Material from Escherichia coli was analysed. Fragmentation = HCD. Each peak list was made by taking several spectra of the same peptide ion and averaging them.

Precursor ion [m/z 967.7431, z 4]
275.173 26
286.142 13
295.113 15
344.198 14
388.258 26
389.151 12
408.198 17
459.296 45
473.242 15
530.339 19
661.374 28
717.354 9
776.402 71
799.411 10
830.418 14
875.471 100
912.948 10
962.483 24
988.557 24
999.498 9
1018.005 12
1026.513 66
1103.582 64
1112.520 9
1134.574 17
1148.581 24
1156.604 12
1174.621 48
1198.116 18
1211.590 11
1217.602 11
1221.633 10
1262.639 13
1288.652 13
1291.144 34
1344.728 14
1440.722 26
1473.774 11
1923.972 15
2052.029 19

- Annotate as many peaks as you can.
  [(275.173, "y2"), (388.258, "y3"), (459.296, "y4"), (530.339, "y5"), (661.374, "y6"), (776.402, "y7"), (875.471, "y8"), (988.557, "y9"), (1103.582, "y10"), (1174.621, "y11"), (1344.728, "y13"), (1473.774, "y14"), (1112.520, "b11"), (1211.590, "b12"), (912.948, "b17(2+)"), (1923.972, "b18"), (962.483, "b18(2+)"), (2052.029, "b19"), (1026.513, "b19(2+)"), (1148.581, "b21(2+)"), (1198.116, "b22(2+)"), (1262.639, "b23(2+)"), (1291.144, "b24(2+)"), (1440.722, "b27(2+)"), (1156.604, "y11-H2O"), (1018.005, "b19-NH3(2+)"), (286.142, "int. VEG"), (344.198, "int. PFV"), (389.151, "int. DMAA"), (473.242, "int. PFVE")]

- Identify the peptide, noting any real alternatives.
  ISLDEAMASGHVKEQDLVQPFVEGLADIVDMAAIQK, very strong, 99%

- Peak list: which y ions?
  y2, y3, y4, y5, y6, y7, y8, y9, y10, y11, y13 and y14.

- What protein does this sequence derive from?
  Phosphoglucomutase (pgm, P36938), residues 191 to 226.